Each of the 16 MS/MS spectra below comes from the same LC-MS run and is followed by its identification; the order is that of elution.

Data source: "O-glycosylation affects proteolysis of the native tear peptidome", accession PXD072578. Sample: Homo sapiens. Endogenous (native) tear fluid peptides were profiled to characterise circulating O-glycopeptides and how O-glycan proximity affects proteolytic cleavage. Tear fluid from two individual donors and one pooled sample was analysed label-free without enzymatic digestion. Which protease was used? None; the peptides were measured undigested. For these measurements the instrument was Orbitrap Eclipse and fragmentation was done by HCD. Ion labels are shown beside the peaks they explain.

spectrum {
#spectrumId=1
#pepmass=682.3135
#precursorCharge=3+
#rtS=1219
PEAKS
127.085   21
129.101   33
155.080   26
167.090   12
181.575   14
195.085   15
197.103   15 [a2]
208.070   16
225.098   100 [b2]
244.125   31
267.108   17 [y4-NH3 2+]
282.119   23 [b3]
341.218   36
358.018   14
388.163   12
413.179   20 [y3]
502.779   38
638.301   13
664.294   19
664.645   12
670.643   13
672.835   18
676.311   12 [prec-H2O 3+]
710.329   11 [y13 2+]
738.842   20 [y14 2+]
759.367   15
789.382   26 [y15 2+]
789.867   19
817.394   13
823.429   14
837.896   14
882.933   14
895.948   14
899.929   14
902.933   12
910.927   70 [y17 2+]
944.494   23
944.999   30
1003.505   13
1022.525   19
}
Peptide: SHGWTGPSTGVRQGSHHEQ
Estimated probability: 90%

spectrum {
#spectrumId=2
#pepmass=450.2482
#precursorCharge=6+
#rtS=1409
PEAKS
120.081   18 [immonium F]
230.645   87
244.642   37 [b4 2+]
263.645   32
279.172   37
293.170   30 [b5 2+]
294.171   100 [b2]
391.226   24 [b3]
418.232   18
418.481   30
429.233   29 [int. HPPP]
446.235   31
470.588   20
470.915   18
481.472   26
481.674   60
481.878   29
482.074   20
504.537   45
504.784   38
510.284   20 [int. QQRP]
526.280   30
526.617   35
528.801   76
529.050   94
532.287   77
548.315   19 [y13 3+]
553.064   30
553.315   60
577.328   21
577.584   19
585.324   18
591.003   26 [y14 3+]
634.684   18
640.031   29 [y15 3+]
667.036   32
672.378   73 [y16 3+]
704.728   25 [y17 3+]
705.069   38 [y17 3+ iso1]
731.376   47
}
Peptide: RHPPPPPFQNQQRPPRRGHRQL
Estimated probability: 90%

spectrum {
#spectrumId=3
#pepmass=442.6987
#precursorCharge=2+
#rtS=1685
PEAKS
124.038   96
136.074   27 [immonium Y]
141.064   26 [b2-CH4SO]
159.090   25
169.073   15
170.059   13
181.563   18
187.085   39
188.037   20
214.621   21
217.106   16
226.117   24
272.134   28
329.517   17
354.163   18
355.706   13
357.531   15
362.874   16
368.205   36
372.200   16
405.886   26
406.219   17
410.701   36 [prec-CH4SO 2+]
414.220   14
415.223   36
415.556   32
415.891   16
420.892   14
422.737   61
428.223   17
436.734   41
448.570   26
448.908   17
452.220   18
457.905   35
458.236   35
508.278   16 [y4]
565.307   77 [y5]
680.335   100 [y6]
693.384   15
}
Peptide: GM[Oxidation]DGYRGI
Estimated probability: 90%

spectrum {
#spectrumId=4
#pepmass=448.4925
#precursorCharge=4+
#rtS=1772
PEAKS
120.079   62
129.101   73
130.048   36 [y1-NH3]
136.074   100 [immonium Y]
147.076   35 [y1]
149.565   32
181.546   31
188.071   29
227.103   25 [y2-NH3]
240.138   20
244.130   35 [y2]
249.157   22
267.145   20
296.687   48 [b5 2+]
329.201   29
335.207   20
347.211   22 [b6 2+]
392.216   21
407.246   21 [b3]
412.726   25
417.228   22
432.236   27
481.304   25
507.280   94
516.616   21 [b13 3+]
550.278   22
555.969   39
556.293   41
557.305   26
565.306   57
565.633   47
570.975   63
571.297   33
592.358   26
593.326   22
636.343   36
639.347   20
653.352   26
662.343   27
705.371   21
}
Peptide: RLHGKTTYEKYLGPQ
Estimated probability: 90%

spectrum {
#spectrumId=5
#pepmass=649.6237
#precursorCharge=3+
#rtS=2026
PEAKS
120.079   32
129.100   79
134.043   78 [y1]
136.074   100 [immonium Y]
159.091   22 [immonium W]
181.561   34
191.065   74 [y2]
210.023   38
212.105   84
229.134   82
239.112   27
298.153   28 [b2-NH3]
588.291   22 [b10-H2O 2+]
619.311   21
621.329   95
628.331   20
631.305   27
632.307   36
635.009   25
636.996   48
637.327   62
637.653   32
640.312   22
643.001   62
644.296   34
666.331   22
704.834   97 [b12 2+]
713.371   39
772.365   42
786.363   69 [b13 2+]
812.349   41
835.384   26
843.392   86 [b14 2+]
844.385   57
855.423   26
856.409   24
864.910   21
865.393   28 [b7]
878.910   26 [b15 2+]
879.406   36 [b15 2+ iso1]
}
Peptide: KWESGYNTRATNYNAGD
Estimated probability: 90%

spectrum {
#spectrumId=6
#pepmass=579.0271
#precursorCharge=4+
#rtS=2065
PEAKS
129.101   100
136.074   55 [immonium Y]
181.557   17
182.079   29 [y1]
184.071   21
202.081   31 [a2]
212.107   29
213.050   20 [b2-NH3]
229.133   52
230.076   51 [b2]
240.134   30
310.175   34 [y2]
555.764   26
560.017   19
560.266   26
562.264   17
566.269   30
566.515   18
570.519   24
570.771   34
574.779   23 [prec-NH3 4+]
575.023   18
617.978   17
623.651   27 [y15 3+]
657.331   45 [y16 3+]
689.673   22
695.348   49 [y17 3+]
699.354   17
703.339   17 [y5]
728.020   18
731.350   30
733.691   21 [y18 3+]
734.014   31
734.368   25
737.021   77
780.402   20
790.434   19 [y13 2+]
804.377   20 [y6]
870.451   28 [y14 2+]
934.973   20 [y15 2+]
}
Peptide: NDNTEC[Carbamidomethyl]LARLHGKTTYEKY
Estimated probability: 99%

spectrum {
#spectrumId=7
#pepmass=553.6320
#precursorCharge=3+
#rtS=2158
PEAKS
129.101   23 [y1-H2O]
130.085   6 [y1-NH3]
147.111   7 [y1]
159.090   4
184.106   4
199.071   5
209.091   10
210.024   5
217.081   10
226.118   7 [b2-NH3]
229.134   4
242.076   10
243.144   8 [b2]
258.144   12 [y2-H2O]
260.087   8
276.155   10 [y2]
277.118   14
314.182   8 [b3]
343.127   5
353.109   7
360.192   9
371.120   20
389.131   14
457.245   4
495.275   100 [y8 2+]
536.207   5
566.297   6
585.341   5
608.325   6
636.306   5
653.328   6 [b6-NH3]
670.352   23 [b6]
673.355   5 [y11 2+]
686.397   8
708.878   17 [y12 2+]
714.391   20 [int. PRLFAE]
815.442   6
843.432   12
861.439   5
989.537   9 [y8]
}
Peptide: NKAIQDPRLFAEEK
Estimated probability: 90%

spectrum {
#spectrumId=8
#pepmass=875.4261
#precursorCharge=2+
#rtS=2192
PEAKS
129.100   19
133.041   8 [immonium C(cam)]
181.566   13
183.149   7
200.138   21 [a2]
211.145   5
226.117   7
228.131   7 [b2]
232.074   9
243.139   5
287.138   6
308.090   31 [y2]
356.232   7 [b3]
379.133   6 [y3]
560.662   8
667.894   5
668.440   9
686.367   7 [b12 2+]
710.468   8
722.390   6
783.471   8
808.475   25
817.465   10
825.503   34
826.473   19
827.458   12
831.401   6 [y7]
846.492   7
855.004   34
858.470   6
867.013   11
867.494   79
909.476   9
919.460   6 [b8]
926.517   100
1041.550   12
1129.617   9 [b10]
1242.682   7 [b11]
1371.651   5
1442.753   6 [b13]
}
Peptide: NLKKC[Carbamidomethyl]STSPLLEAC[Carbamidomethyl]E
Estimated probability: 99%

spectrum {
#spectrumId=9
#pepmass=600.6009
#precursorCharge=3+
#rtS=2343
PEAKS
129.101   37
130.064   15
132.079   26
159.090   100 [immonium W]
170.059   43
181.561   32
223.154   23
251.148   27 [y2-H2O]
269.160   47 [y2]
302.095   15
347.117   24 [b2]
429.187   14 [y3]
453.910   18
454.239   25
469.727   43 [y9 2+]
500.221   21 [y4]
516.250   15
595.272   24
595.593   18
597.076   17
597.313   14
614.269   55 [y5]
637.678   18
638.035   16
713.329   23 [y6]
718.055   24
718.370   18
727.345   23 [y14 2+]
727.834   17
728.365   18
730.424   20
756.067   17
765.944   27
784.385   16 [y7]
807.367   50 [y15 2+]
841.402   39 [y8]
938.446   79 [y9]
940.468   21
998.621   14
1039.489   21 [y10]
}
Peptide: WC[Carbamidomethyl]NDGKTPGAVNAC[Carbamidomethyl]HL
Estimated probability: 99%

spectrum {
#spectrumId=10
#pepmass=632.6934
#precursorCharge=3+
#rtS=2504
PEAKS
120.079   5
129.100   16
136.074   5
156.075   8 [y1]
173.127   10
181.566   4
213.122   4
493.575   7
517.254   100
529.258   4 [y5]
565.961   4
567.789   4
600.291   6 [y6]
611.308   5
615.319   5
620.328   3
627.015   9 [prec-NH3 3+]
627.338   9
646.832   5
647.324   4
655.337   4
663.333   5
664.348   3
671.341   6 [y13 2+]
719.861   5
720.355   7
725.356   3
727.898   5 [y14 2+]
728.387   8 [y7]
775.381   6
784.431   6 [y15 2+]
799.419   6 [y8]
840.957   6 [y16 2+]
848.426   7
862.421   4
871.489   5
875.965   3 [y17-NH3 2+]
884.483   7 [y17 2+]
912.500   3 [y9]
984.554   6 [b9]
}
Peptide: KSILLTEQALAKAGKGMH
Estimated probability: 99%

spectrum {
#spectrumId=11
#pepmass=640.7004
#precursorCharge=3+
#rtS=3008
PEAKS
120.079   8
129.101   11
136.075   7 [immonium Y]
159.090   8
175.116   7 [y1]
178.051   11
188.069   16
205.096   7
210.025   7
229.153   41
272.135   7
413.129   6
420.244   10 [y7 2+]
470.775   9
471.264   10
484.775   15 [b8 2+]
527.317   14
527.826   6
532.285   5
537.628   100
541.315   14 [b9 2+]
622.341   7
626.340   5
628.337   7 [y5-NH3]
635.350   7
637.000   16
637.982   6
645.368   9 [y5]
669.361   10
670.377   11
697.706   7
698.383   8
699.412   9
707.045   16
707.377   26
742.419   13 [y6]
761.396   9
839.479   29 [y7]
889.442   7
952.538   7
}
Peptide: RRPYLPGQLPPPPLYR
Estimated probability: 90%

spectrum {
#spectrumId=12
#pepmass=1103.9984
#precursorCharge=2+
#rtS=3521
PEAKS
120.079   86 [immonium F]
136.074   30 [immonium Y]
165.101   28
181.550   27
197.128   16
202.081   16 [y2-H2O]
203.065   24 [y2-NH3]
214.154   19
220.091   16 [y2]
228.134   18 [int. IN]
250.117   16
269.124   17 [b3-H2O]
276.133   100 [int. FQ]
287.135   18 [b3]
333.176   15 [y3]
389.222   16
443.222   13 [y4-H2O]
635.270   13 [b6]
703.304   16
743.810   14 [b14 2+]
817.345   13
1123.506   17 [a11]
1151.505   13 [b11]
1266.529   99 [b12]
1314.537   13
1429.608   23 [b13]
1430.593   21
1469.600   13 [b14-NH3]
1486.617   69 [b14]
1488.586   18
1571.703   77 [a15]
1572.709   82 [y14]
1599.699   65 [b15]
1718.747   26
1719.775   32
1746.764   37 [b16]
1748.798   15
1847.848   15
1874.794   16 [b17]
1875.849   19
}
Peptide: ATNYNAGDRSTDYGIFQINS
Estimated probability: 99%

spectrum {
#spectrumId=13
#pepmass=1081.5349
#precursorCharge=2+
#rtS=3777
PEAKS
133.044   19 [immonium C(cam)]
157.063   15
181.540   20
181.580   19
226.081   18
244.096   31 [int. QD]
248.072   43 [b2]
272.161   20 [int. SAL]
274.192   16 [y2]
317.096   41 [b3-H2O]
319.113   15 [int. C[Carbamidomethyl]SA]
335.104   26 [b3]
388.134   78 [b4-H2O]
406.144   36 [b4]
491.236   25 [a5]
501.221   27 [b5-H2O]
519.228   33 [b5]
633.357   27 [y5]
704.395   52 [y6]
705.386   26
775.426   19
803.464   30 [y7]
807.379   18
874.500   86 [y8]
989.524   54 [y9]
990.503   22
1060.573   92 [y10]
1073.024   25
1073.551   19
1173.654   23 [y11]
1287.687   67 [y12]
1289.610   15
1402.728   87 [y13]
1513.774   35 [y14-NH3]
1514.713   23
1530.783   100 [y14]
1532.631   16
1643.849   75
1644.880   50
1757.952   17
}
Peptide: SC[Carbamidomethyl]SALLQDNIADAVAC[Carbamidomethyl]AKRV
Estimated probability: 99%

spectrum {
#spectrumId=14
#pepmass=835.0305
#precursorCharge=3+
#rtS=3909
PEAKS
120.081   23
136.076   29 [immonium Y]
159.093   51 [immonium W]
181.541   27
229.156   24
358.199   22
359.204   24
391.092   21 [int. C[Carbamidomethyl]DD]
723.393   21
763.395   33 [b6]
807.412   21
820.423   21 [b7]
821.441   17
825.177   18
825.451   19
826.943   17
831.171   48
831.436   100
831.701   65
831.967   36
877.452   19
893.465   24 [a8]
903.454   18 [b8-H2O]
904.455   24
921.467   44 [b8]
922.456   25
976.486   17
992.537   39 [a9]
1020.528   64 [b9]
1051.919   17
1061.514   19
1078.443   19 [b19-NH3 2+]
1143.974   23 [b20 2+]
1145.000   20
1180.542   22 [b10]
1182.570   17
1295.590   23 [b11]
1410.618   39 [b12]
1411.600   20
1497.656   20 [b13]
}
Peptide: LYRGSWGTVC[Carbamidomethyl]DDSWDTSDANVV
Estimated probability: 90%

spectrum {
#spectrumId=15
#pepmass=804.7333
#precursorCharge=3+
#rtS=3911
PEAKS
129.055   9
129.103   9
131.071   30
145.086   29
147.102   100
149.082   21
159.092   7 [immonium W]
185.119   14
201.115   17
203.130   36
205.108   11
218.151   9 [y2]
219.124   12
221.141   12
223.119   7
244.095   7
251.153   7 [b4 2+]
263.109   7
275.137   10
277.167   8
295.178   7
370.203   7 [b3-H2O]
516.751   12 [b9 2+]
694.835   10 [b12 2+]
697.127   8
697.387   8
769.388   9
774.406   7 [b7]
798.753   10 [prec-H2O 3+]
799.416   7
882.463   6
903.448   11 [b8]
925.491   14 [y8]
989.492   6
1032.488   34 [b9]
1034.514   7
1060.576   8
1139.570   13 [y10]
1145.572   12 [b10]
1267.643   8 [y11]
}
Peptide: HHLLASDEEIQDVSGTWYLKA
Estimated probability: 90%

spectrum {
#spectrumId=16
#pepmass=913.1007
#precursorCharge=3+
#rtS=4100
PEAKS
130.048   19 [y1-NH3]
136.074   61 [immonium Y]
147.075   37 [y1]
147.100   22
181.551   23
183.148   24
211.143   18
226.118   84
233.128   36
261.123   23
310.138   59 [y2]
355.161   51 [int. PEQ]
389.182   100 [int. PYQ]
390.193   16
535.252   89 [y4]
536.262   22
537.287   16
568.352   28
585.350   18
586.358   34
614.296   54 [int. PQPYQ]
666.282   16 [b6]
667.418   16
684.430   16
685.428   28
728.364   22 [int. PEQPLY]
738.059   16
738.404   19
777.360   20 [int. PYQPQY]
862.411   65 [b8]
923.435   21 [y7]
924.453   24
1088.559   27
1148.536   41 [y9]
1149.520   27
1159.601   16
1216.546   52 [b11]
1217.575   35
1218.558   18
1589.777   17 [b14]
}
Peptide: GYGPYQPVPEQPLYPQPYQPQYQ
Estimated probability: 90%